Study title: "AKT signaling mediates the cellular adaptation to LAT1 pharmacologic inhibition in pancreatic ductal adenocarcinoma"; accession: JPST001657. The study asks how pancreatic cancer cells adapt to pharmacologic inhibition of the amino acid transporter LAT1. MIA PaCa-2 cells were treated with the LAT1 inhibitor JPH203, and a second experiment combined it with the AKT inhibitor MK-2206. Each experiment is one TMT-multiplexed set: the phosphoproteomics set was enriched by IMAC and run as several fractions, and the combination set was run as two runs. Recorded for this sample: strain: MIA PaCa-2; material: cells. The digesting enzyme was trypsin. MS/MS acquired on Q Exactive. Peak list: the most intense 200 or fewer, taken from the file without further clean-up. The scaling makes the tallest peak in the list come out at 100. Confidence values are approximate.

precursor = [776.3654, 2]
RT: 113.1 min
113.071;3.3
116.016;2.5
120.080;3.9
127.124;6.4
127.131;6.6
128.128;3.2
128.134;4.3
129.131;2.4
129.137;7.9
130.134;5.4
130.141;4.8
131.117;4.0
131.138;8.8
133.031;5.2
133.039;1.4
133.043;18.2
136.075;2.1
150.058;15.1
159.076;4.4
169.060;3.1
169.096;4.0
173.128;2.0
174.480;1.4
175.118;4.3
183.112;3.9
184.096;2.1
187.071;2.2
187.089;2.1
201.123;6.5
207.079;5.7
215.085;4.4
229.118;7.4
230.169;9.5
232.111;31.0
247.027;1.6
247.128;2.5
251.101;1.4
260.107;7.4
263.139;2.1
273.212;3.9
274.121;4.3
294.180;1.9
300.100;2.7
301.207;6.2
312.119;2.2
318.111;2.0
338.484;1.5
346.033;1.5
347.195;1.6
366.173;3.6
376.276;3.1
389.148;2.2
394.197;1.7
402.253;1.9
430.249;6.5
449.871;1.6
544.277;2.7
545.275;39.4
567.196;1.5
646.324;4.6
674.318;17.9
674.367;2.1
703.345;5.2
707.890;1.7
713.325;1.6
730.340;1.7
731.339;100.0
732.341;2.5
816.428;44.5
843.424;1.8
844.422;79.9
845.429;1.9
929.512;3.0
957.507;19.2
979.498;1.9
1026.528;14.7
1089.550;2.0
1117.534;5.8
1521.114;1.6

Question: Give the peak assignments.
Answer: 150.058 is y1 +M; 207.079 is y2 +G; 301.207 is b1 +[TMT6plex]-A; 430.249 is b2 +E; 545.275 is b3 +D; 674.318 is b4 +E; 731.339 is b5 +G; 844.422 is b6 +I; 957.507 is b7 +I; 1117.534 is b8 +C[Carbamidomethyl]; 318.111 is y3-H2O; 713.325 is b5-H2O; 273.212 is a1; 402.253 is a2; 646.324 is a4; 703.345 is a5; 816.428 is a6; 929.512 is a7; 159.076 is int(EG-CO); 169.060 is int(EG-H2O); 187.071 is int(EG); 201.123 is int(VE-CO); 229.118 is int(VE); 232.111 is int(C[Carbamidomethyl]V-CO); 260.107 is int(C[Carbamidomethyl]V); 274.121 is int(IC[Carbamidomethyl]); 389.148 is int(C[Carbamidomethyl]VE); 133.043 is Imm-C(cam); 230.169 is tag ion; 127.124 is reporter ion; 127.131 is reporter ion; 128.128 is reporter ion; 128.134 is reporter ion; 129.131 is reporter ion; 129.137 is reporter ion; 130.134 is reporter ion; 130.141 is reporter ion; 131.138 is reporter ion; 732.341 is b5 isotope; 845.429 is b6 isotope

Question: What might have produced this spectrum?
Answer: [TMT6plex]-AEDEGIIC[Carbamidomethyl]VEGM (0.99)

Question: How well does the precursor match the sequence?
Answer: Using the theoretical m/z of 776.3652, one obtains an error of +0.2 ppm.

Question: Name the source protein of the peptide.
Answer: Dihydrolipoyl dehydrogenase, mitochondrial (DLD, P09622), residues 366 to 377.